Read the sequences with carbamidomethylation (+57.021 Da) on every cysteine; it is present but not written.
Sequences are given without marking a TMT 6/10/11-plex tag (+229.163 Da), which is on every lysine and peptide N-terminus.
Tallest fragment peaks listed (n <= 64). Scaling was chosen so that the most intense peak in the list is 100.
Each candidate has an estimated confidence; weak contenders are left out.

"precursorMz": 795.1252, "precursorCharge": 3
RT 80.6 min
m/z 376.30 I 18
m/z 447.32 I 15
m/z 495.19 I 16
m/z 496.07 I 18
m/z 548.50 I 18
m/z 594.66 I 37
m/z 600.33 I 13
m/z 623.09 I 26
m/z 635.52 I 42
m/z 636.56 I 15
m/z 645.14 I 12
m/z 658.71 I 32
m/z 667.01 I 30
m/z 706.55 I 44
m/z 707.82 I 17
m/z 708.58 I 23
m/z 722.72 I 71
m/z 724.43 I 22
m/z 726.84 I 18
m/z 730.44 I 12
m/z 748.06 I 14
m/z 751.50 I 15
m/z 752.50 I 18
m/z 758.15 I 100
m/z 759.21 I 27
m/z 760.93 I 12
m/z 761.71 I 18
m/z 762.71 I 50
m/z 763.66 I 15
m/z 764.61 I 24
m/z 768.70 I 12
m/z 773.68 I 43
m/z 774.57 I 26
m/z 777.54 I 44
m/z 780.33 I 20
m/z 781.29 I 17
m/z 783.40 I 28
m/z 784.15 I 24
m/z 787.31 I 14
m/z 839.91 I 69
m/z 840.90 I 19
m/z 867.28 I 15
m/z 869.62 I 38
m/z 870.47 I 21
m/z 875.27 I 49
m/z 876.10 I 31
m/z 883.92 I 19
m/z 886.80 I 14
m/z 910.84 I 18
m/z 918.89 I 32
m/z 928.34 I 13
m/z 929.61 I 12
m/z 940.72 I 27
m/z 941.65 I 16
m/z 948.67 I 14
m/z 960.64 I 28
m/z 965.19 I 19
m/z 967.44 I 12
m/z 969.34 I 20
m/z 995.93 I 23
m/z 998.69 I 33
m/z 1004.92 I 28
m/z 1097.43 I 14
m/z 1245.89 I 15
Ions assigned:
376.30 → y1
447.32 → y2
548.50 → y3
594.66 → b7(2+)
623.09 → b8(2+)
635.52 → y4
636.56 → y4 isotope
658.71 → b9(2+)
706.55 → y5
722.72 → b10(2+)
758.15 → b11(2+)
784.15 → y14(2+)
839.91 → b12(2+)
869.62 → y6
870.47 → y6 isotope
875.27 → b13(2+)
918.89 → b14(2+)
940.72 → y7
941.65 → y7 isotope
969.34 → b15(2+)
1004.92 → b16(2+)
Putative peptide: KMVGDVVGAQAYASTAK - 99%
PTMs: only the fixed ones; Theoretical neutral mass: 2382.3550 Da; Intensity explained: 46%; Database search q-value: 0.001; Taxon: Mus musculus; Precursor neutral mass: 2382.354 Da

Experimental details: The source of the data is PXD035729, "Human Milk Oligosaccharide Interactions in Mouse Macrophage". The specimen is from Mus musculus. The sample: strain: RAW 264.7; material: macrophage cells; extract: streptavidin enrichment of probe-crosslinked proteins. The protease here was trypsin. Ion dissociation was performed by CID. The fragment scans are low resolution (about ±0.5 m/z).